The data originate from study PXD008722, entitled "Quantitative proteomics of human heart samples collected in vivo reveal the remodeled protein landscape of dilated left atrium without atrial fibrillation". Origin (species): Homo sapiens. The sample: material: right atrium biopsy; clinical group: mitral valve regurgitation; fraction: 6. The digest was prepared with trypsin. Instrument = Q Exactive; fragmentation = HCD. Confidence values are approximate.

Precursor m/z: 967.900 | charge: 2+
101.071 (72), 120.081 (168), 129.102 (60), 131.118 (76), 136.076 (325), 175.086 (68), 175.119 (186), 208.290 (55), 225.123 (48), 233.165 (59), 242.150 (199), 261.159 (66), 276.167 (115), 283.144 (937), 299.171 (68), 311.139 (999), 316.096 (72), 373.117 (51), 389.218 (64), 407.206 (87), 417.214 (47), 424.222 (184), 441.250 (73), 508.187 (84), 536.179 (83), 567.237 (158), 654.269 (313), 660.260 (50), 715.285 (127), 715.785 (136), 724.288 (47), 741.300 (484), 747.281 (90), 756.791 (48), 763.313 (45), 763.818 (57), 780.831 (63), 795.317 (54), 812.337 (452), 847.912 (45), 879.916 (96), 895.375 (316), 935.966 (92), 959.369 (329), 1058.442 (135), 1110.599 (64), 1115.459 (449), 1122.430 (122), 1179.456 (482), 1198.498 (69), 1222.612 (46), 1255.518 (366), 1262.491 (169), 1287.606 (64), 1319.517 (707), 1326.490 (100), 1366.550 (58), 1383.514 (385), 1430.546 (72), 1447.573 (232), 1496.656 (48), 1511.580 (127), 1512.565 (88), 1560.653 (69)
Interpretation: YFLQGM[Oxidation]GYM[Oxidation]ASSC[Carbamidomethyl]MTR, probability 99%
PTMs: oxidation on M6, oxidation on M9 and carbamidomethylation on C13 | Monoisotopic mass: 1933.7831 Da | Protein's organism: Homo sapiens | Order not shown by the fragments: Y1-F2
Peak annotations: 175.119 = y1; 276.167 = y2; 407.206 = y3; 567.237 = y4; 654.269 = y5; 741.300 = y6; 812.337 = y7; 959.369 = y8; 1122.430 = y9; 1179.456 = y10; 1326.490 = y11; 1383.514 = y12; 1511.580 = y13; 311.139 = b2; 424.222 = b3; 795.317 = y7-NH3; 895.375 = y8-CH4SO; 1058.442 = y9-CH4SO; 1115.459 = y10-CH4SO; 1262.491 = y11-CH4SO; 1319.517 = y12-CH4SO; 1447.573 = y13-CH4SO; 747.281 = y13-H2O^2; 1560.653 = y14-CH4SO; 283.144 = a2; 233.165 = internal FL-CO; 242.150 = internal LQ; 261.159 = internal FL; 299.171 = internal LQG; 389.218 = internal FLQ; 101.071 = imm. Q; 120.081 = imm. F; 136.076 = imm. Y